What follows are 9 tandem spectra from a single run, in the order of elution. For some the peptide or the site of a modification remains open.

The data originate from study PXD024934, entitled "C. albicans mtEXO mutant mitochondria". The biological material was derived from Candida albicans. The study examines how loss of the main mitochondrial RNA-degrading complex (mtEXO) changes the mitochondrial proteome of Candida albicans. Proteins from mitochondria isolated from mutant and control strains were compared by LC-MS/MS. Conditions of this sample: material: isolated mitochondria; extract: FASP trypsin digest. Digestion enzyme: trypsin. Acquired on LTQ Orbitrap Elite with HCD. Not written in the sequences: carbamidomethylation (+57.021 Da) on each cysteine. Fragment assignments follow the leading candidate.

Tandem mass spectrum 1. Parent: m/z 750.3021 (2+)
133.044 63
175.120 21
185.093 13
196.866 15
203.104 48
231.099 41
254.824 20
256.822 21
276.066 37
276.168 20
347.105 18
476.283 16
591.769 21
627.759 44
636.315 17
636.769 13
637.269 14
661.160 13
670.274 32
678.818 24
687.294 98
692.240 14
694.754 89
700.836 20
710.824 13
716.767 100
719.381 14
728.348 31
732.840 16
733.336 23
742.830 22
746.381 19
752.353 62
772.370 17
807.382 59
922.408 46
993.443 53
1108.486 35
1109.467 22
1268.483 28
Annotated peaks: y1 +R at 175.12, y2 +T at 276.17, y4 +TV at 476.28, y5 +C at 636.32, y7 +GN at 807.38, y8 +D at 922.41, y9 +A at 993.44, y10 +D at 1108.49, b2 +TE at 231.10, y6-NH3 at 733.34, a2 at 203.10, int(CDA) at 347.11, Imm-C(cam) at 133.04
Match: TECDADGNCTVTR with an M+1 precursor 0.99
Theoretical neutral mass: 1497.5824 Da
Explained intensity: 36%

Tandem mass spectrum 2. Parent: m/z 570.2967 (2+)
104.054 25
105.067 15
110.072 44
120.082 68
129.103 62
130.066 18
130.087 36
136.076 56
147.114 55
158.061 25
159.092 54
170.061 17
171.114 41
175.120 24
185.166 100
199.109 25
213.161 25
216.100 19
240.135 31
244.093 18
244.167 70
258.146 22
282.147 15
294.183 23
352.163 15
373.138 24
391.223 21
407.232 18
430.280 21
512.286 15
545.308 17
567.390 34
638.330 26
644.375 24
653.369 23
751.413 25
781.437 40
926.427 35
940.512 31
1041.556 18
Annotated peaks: y1 +K at 147.11, y2 +P at 244.17, y3 +Y at 407.23, y7 at 926.43, b2 +VL at 213.16, y1-H2O at 129.10, y1-NH3 at 130.09, a2 at 185.17, int(NEE) at 373.14, Imm-F at 120.08, Imm-Y at 136.08
Match: VLNEEFYPK with an M+1 precursor 0.98
Theoretical neutral mass: 1137.5706 Da
Explained intensity: 43%

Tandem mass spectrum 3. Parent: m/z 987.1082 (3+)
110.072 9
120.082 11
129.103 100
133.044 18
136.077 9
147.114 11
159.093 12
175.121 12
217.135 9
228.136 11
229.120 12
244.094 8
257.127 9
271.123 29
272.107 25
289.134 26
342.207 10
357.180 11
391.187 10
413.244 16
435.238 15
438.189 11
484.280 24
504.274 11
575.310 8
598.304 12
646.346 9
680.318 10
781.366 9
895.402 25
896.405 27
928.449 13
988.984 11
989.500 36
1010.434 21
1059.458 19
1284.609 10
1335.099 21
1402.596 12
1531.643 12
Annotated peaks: y1 +K at 147.11, y3 +CM at 438.19, y5 +LE at 680.32, y6 +T at 781.37, y6++ at 391.19, y8 +GG at 895.40, y9 +N(+0.98) at 1010.43, y22++ at 1335.10, b2 +CK at 289.13, y1-H2O at 129.10, b2-H2O at 271.12, b2-NH3 at 272.11, a1 at 133.04, Imm-H at 110.07, Imm-F at 120.08, y8 M+1 at 896.41
Match: CKPFNEDFLLCKEEHN(+0.98)GGTLECMK with an M+2 precursor 0.90
Theoretical neutral mass: 2956.2864 Da
Explained intensity: 54%

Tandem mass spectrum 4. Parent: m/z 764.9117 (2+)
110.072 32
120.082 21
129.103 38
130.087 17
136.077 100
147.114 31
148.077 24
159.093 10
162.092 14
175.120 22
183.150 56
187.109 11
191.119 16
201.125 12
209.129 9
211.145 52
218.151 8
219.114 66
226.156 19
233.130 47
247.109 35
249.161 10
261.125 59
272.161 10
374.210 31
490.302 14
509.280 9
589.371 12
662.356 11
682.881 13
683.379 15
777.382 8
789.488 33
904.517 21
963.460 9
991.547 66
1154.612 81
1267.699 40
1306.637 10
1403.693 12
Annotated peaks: y1 +R at 175.12, y4 +TTL at 490.30, y5 +V at 589.37, y7 +SL at 789.49, y8 +D at 904.52, y9 +S at 991.55, y10 +Y at 1154.61, y11 +L at 1267.70, y12++ +P at 682.88, b2 +YP at 261.13, b3 +L at 374.21, a2 at 233.13, int(PL-CO) at 183.15, int(SL) at 201.13, int(PL) at 211.15, Imm-Y at 136.08, y12++ M+1 at 683.38
Match: YPLYSDSLVTTLR with an M+1 precursor 0.99
Theoretical neutral mass: 1526.7981 Da
Explained intensity: 61%

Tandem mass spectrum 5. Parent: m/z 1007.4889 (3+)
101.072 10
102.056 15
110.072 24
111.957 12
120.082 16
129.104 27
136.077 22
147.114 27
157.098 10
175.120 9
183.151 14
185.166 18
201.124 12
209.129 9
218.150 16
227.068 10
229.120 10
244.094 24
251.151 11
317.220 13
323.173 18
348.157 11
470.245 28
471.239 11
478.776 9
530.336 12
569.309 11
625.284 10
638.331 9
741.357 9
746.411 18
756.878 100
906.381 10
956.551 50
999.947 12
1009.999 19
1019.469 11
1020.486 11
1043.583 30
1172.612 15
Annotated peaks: y1 +K at 147.11, y2 +A at 218.15, y3 +V at 317.22, y5 +NV at 530.34, y7 +TD at 746.41, y9 +PL at 956.55, y9++ at 478.78, y10 +S at 1043.58, y11 +E at 1172.61, y1-H2O at 129.10, y2-NH3 at 201.12, a2 at 185.17, int(PSY) at 348.16, Imm-Q at 101.07, Imm-E at 102.06, Imm-Y at 136.08
Match: LVPSYAGATEEIEN(+0.98)EDQESPLTDNVVAK with an M+1 precursor 0.40 or LVPSYAGATEEIENEDQESPLTDNVVAK with an M+2 precursor 0.40 or LVPSYAGATEEIENEDQ(+0.98)ESPLTDNVVAK with an M+1 precursor 0.05
The 1 Da shift has two readings: isotope or deamidation.

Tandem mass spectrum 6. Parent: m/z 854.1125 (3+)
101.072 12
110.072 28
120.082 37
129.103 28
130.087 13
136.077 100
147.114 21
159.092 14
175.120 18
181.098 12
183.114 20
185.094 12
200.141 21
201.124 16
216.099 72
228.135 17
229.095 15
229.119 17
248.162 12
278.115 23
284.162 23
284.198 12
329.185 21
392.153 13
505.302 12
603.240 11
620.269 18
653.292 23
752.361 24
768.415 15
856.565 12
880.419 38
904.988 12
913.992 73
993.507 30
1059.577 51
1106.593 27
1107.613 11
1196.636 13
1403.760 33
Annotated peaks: y1 +K at 147.11, y2 +T at 248.16, y5 +GLS at 505.30, y11 at 1059.58, y12 +H at 1196.64, y18++ at 913.99, b2 +LD at 229.12, b5 +YNN at 620.27, y1-H2O at 129.10, y1-NH3 at 130.09, y18-H2O++ at 904.99, b5-NH3 at 603.24, a2 at 201.12, int(PS) at 185.09, int(NI-CO) at 200.14, int(AGS) at 216.10, int(NI) at 228.14, int(NN) at 229.10, int(YN) at 278.12, int(PSV) at 284.16, int(IGL) at 284.20, int(AGSI) at 329.19, Imm-H at 110.07, Imm-F at 120.08, Imm-Y at 136.08
Match: LDYNNIPSVIFSHPEAGSIGLSTK with an M+1 precursor 0.90
Theoretical neutral mass: 2558.3017 Da
Explained intensity: 69%

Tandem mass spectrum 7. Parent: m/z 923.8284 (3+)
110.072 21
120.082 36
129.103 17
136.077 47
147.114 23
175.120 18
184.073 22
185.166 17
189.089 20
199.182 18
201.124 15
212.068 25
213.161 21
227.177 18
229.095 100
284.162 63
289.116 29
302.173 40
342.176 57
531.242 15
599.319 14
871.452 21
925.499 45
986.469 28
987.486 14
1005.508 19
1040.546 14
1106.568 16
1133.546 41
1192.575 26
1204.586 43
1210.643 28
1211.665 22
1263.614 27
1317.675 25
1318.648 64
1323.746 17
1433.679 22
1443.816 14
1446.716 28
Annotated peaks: y1 +K at 147.11, y5 at 599.32, y8 +VLN at 925.50, y9 +D at 1040.55, y11 +GI at 1210.64, y12 +L at 1323.75, b2 +NN at 229.10, b3 +I at 342.18, b11 at 1204.59, y1-H2O at 129.10, b2-NH3 at 212.07, Imm-H at 110.07, Imm-Y at 136.08
Match: NNILVGTNTYNQLLGIDVLNHDSIK with an M+1 precursor 0.80

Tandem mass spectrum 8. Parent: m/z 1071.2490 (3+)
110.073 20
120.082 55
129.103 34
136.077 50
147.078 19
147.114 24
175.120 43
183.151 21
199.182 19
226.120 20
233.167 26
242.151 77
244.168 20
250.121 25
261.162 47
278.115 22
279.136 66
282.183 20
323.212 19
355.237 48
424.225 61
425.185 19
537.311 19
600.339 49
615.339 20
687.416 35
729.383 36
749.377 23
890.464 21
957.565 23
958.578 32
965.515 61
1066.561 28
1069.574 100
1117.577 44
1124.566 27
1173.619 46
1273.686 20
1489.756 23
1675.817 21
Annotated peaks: y1 +K at 147.11, y2 +P at 244.17, y10 at 890.46, y12 +SF at 1124.57, y22++ at 1117.58, y1-H2O at 129.10, b10-H2O at 958.58, Imm-F at 120.08
Match: LGSLNPLAPIPPKPDDVFTISFTSGTTGAAPK with an M+2 precursor 0.60

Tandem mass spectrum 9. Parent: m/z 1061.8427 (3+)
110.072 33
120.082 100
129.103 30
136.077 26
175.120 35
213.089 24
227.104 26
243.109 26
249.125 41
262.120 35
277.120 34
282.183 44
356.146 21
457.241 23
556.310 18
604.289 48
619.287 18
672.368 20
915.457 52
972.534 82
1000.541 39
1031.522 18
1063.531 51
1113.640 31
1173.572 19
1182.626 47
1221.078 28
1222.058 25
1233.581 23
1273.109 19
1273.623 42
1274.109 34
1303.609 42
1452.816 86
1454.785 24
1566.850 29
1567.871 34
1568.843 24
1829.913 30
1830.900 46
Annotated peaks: y1 +R at 175.12, y5 at 604.29, y9 at 1031.52, y11 +SD at 1233.58, y16 at 1829.91, y16++ at 915.46, y23++ at 1273.11, b2 +EF at 277.12, b5-H2O at 619.29, a2 at 249.13, int(PEE) at 356.15, Imm-F at 120.08
Match: EFFNVAEETGEVPEEIKSDLSNLPNMSR with an M+2 precursor 0.90
Theoretical neutral mass: 3180.4921 Da
Explained intensity: 31%